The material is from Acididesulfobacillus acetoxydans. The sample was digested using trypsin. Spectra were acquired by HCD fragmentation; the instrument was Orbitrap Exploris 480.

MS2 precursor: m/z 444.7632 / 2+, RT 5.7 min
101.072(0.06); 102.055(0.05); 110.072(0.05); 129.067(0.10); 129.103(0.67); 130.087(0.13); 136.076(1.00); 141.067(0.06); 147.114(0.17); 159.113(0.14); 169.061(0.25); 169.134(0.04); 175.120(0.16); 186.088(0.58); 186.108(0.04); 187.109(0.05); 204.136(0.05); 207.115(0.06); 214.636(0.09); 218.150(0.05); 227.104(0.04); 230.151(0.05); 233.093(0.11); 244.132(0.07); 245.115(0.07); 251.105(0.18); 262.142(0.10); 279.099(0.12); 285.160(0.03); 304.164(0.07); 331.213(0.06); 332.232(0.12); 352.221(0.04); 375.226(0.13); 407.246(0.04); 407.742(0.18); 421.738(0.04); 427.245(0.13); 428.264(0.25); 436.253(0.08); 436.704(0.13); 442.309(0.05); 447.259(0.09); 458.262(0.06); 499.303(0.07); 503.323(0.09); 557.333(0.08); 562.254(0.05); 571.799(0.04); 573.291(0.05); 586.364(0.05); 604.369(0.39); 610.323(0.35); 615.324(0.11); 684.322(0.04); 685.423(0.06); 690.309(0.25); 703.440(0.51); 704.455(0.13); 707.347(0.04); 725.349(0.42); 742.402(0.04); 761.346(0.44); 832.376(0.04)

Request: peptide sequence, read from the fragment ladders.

In neutral form, the 2+ precursor at m/z 444.7632 has a mass of 887.512 Da.

The y ladder begins at 19.018 (water plus a proton) and is read from the C-terminus:
y1 147.114: +128.096 = K
y2 262.142: +115.028 = D
y3 375.226: +113.084 = L/I
y4 503.323: +128.097 = K
y5 604.369: +101.046 = T
y6 703.440: +99.071 = V
From the end of the y ladder to the whole peptide (MH+): 185.08 = a gap that could be A + N, or G + Q

From a start of one proton (1.007), the b ions read from the N-terminal end:
b2 186.088: +185.081 = a gap that could be A + N, or G + Q
b3 285.160: +99.072 = V

Result: [gap 185.081]VTKLDK, incomplete where a mass is shown. L is written for L/I.

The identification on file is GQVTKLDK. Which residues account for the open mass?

The gap of 185.081 is GQ, calculated 185.080.
Whole peptide: calculated 887.508 Da, measured 887.512.

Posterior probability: 0.99
Peak assignments:
- imm. Q, 101.07
- y1-H2O, 129.10
- y1-NH3, 130.09
- y1, 147.11
- b2-NH3, 169.06
- b2, 186.09
- y2-H2O, 244.13
- y2-NH3, 245.12
- y2, 262.14
- b3, 285.16
- y6^2, 352.22
- y3, 375.23
- y7-H2O^2, 407.25
- y7-NH3^2, 407.74
- precursor-NH3^2, 436.25
- int. TKLD, 458.26
- y4, 503.32
- y5-H2O, 586.36
- y5, 604.37
- y6-H2O, 685.42
- y6, 703.44